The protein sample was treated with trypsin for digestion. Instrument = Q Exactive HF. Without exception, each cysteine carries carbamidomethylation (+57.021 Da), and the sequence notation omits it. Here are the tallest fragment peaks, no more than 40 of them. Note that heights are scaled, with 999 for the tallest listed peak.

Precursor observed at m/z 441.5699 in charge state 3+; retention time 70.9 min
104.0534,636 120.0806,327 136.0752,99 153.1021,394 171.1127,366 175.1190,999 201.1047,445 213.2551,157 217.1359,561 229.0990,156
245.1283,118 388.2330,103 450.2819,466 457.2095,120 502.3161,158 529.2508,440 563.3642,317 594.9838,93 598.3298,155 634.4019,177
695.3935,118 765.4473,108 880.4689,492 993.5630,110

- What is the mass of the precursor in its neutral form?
  By the relation M = (m/z − 1.00728) × 3, M is 1321.688 Da.

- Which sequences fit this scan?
  TPMLDMALFKR
Match confidence: 99%

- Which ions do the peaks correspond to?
  175.1190 → y_1+
450.2819 → y_3+
563.3642 → y_4+
634.4019 → y_5+
765.4473 → y_6+
880.4689 → y_7+
993.5630 → y_8+
171.1127 → a_2+
201.1047 → int PM-CO
229.0990 → int PM
457.2095 → int PMLD
104.0534 → imm(M)
120.0806 → imm(F)

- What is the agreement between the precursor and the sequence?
  The expected m/z is 441.5702, making the error -0.6 ppm.

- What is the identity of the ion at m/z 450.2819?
  It is y_3+ at m/z 450.2819: the last 3 residues (FKR), charge 1+.

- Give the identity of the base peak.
  m/z 175.1190 is due to y_1+, that is, the last residue (R), charge 1+.